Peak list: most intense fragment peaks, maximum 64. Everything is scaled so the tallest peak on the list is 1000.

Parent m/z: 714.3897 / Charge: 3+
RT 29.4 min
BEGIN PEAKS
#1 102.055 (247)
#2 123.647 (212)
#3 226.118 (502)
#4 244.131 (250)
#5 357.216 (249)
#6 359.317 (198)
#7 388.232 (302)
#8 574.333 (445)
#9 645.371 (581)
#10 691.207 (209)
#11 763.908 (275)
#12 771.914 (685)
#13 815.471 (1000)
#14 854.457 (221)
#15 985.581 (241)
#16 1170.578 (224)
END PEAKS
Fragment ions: 815.47: y9; 771.91: y17++; 645.37: y7; 226.12: b3-H2O; 574.33: y6; 388.23: y4; 244.13: b3; 357.22: b4; 102.06: immonium E; 985.58: y11
Assignment: GSVIIEPTSGNTGIGLASVAAAR - 90%
Modifications: none | Monoisotopic mass: 2140.1488 Da | Mass error: -0.7 ppm | Intensity explained: 77% | Bond coverage: 8 of 22 | Precursor neutral mass: 2140.147 Da | Order taken from the database: G1-V3, I5-E6, P7-T12, G13-I14, G15-L16, S18-V19, A20-R23

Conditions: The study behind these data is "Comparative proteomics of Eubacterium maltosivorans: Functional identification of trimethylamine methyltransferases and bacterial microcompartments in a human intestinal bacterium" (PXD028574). Organism(s): Eubacterium maltosivorans. Sample details: material: cells; medium: basal medium with 2.5 g/L peptone and 2.5 g/L yeast extract; treatment: betaine; dose: 20 mM; time: late exponential phase. Enzyme: trypsin. Data were collected with HCD fragmentation on Orbitrap Exploris 480.